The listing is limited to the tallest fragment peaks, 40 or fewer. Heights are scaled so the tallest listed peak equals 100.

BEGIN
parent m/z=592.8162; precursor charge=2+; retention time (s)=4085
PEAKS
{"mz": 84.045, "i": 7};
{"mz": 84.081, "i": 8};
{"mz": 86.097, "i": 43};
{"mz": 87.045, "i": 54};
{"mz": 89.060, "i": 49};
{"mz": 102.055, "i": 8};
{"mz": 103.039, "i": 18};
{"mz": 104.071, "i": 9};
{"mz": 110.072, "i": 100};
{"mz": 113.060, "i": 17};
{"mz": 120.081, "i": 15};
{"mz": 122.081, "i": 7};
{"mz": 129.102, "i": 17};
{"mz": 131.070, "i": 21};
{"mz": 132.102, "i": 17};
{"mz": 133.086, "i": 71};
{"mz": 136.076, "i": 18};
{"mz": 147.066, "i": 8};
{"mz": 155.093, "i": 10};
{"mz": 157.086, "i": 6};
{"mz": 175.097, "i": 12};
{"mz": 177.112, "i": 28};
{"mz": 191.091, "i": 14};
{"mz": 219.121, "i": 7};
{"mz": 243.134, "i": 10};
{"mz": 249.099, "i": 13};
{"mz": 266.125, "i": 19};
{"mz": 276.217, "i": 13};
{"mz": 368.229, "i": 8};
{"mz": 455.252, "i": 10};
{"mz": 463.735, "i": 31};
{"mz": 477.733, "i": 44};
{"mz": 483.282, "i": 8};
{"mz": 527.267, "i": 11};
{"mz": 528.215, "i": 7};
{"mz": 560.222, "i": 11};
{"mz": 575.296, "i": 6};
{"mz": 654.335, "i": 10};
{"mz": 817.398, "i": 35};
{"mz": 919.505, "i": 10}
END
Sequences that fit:
1) HQFLQYHVL, near certain
Precursor error: +3.4 ppm | Share of listed intensity explained: 43% | Cleavages seen: 5 of 8 | Protein: Regulator of MON1-CCZ1 complex (RMC1, Q96DM3) | Location: 519-527 | Species: Homo sapiens | Precursor neutral mass: 1183.618 Da | Order not fixed by the main ion series: H1-Q2, F3-Q5
Fragment matches: 110.072 [Imm-H] | 477.733 [b7++] | 86.097 [Imm-L/I] | 817.398 [b6] | 266.125 [b2] | 136.076 [Imm-Y] | 132.102 [y1] | 120.081 [Imm-F] | 249.099 [b2-NH3] | 527.267 [b8++] | 654.335 [b5] | 919.505 [y7] | 368.229 [y3] | 84.045 [Imm-Q-NH3]

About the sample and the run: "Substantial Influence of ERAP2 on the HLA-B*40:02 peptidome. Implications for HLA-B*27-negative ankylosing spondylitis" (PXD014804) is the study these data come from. Species sampled: Homo sapiens. Note that the peptides were measured with no protease digestion. Note that the data were acquired on Q Exactive with HCD fragmentation.